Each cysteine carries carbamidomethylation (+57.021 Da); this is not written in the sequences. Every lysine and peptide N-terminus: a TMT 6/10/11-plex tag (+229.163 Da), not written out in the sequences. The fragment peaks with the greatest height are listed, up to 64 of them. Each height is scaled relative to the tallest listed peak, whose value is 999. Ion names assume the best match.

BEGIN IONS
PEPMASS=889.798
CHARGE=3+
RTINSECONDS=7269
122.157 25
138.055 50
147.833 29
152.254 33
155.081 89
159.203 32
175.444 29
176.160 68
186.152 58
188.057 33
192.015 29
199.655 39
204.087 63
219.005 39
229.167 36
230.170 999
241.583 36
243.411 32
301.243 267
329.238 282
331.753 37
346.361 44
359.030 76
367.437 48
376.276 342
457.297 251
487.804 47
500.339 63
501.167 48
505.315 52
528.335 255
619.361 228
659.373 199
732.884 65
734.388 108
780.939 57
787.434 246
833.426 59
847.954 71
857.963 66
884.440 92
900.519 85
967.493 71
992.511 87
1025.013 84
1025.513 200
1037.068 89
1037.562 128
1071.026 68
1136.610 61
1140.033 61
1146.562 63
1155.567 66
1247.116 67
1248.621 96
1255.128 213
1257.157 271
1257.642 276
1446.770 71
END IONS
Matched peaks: {"376.276": "y1 +K", "505.315": "y2 +E", "619.361": "y3 +N", "734.388": "y4 +D", "732.884": "y8^2", "884.440": "y11^2 +SSE", "329.238": "b1 +V", "457.297": "b2 +Q", "528.335": "b3 +A", "659.373": "b4 +M", "787.434": "b5 +Q", "900.519": "b6 +I", "780.939": "b10^2", "967.493": "b13^2 +EED", "1025.013": "b14^2 +D", "1146.562": "b16^2 +NE", "301.243": "a1", "500.339": "a3", "230.170": "whole tag", "1025.513": "b14^2 13C"}
Possible identities:
#1 VQAMQISSEKEEDDNEK	very strong
Formula: C103[13C]12H190N25[15N]3O41S; Calculated mass: 2666.3678 Da; Share of listed intensity explained: 59%; Bonds covered: 12 of 16; Measured neutral mass: 2666.372 Da; Order not shown by the fragments: S7-E9, E11-D13

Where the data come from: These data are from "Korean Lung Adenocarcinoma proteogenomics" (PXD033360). The sample was obtained from Homo sapiens. Protein cleavage by trypsin. Run on Q Exactive, fragmented with HCD.